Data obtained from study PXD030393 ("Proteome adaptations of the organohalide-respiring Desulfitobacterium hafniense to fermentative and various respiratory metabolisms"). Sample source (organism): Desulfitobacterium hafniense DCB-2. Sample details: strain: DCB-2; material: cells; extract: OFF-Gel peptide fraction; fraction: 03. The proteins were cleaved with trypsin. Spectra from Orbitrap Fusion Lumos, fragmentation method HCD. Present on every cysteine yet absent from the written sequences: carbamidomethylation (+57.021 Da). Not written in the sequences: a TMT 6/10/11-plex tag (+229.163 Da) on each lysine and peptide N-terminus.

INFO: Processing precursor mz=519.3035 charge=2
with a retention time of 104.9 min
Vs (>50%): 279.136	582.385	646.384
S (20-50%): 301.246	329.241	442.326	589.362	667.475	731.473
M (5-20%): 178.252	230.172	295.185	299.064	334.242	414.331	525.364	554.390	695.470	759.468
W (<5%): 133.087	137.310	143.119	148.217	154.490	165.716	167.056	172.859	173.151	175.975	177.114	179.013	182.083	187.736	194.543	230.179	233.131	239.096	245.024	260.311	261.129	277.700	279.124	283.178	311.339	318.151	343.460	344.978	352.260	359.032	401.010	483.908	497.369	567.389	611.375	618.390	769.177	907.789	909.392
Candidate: VLM(+15.99)GIPY
Assignment confidence: very high, 99%
Precursor error: +9.1 ppm
Bonds covered: 6 of 6
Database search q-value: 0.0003
Source protein: Glycoside hydrolase family 18 (Dhaf_4489, B8FWJ2)
Residues: 567-573
Taxon: Desulfitobacterium hafniense
Order taken from the database: none
Assigned peaks: 182.083 y1 | 230.172 cleaved tag | 261.129 int. LM(+15.99) | 279.136 y2 | 301.246 a1 | 318.151 int. LM(+15.99)G | 329.241 b1 | 414.331 a2 | 442.326 b2 | 525.364 b3-CH4SO | 582.385 b4-CH4SO | 589.362 b3 | 618.390 a4 | 646.384 b4 | 695.470 b5-CH4SO | 731.473 a5 | 759.468 b5